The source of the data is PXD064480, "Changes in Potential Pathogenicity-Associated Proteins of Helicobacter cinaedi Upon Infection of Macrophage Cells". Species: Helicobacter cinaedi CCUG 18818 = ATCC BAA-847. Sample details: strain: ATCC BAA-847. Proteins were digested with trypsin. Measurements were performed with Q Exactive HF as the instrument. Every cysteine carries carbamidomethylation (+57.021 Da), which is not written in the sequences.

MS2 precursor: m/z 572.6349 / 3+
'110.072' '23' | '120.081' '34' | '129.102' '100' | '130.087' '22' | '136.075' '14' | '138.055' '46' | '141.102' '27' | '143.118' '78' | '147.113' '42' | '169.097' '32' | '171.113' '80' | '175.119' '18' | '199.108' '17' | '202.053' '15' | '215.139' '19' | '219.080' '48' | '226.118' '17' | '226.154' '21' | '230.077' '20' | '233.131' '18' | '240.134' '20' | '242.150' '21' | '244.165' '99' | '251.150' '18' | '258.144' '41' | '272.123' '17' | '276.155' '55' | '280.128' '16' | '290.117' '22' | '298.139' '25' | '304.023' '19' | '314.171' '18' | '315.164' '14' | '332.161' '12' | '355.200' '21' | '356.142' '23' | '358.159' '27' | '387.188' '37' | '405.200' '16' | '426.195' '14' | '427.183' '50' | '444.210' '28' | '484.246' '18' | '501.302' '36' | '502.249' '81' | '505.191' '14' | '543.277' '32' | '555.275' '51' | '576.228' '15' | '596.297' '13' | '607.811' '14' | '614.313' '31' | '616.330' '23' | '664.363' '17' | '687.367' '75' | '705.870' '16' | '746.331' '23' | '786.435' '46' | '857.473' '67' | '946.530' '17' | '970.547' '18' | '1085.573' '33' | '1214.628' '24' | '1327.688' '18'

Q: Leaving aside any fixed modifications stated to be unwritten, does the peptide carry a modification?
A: The answer is yes: oxidation on M4.

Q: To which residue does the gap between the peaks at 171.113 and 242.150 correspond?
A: A difference of 71.037 is observed; it matches alanine (A), residue mass 71.037.

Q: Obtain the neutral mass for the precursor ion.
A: Neutral mass: 1714.883 Da; formula: (m/z − 1.00728) × 3.

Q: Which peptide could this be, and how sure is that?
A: VAAM(ox)LEDIAVADKEPK (prob. 99%)

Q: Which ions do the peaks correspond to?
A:
  129.10 y1-H2O
  130.09 y1-NH3
  143.12 a2
  147.11 y1
  171.11 b2
  226.15 y2-H2O
  242.15 b3
  244.17 y2
  290.12 int(AAM(ox))
  315.16 int(ADK)
  332.16 int(AM(ox)L)
  355.20 y3-H2O
  358.16 int(LED)
  444.21 int(ADKE)
  501.30 y4
  607.81 y11(2+)
  616.33 y5
  664.36 y12(2+)
  687.37 y6
  746.33 b7
  786.44 y7
  857.47 y8
  970.55 y9
  1085.57 y10
  1214.63 y11

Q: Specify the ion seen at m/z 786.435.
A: m/z 786.435 is assigned as y7, that is, the last 7 residues (VADKEPK), charge 1+.

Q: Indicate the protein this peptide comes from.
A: Translation initiation factor IF-3 (infC, A0AAI8QHA3), residues 141 to 156.

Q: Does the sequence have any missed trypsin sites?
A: 1: after K13.

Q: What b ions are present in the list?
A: b2, b3 and b7.